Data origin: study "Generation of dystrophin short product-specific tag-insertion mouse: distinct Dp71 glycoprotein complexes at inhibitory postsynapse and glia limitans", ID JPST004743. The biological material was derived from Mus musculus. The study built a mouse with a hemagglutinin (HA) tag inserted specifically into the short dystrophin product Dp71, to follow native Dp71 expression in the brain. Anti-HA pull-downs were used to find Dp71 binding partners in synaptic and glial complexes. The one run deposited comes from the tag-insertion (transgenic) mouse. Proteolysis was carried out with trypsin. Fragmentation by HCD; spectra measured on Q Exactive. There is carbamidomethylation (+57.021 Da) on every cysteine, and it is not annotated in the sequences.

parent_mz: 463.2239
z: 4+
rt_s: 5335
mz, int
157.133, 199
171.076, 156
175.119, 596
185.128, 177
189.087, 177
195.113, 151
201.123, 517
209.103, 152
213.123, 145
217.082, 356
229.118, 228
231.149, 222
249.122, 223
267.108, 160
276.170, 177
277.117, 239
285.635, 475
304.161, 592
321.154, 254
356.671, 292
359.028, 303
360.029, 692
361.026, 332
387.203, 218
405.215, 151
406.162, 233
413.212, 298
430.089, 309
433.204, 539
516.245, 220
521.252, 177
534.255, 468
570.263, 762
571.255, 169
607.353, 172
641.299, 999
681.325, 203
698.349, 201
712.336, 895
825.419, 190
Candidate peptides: {"KFEEFQTDLAAHEER": 0.99}
Formula: C81H120N22O28; Calculated monoisotopic mass: 1848.8642 Da; Backbone bonds with an ion: 12 of 14; Protein's organism: Mus musculus; Precursor neutral mass: 1848.866 Da
Assignments: y1 +R (175.119) | y2 +E (304.161) | y3 +E (433.204) | y4 +H (570.263) | y4(2+) (285.635) | y5 +A (641.299) | y5(2+) (321.154) | y6 +A (712.336) | y6(2+) (356.671) | y7 +L (825.419) | y7(2+) (413.212) | y9(2+) +TD (521.252) | b2 +KF (276.170) | b3 +E (405.215) | b4 +E (534.255) | b5 +F (681.325) | b13(3+) (516.245) | b3-18 (387.203) | internal LA-28 (157.133) | internal LA (185.128) | internal TD-28 (189.087) | internal DL-28 (201.123) | internal AH (209.103) | internal TD (217.082) | internal DL (229.118) | internal FE-28 (249.122) | internal HE (267.108) | internal FE (277.117) | internal FEE (406.162)